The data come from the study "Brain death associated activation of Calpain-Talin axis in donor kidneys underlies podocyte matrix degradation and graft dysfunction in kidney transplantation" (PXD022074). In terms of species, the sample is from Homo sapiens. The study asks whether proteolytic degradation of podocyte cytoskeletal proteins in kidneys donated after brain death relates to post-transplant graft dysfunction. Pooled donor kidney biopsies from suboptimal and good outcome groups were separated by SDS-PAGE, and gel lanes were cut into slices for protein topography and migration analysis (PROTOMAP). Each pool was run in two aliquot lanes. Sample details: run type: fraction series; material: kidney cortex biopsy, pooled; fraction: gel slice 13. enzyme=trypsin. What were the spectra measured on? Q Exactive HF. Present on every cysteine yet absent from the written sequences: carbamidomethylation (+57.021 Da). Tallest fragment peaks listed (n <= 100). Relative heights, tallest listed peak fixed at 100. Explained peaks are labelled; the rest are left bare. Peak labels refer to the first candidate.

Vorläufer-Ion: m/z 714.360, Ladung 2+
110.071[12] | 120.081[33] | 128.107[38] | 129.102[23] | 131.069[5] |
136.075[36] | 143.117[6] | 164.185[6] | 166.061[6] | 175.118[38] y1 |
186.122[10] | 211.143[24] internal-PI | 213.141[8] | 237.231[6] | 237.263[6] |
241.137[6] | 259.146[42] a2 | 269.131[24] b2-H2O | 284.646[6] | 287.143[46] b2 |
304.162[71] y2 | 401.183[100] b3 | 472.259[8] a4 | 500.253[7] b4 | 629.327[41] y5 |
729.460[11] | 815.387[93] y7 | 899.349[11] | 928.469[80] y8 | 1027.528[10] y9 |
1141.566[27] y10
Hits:
  (+26.02)-IM(+15.99)NVIGEPIDER	0.85
  something unlisted	0.15
Theoretical neutral mass: 1426.7126 Da | Bond coverage: 7 of 11 | From protein: ATP synthase F(1) complex subunit beta, mitochondrial (ATP5F1B, P06576) | Residues: 144-155 | Protein's organism: Homo sapiens | Residues the ladder does not order: I1-M2, G6-E7, P8-D10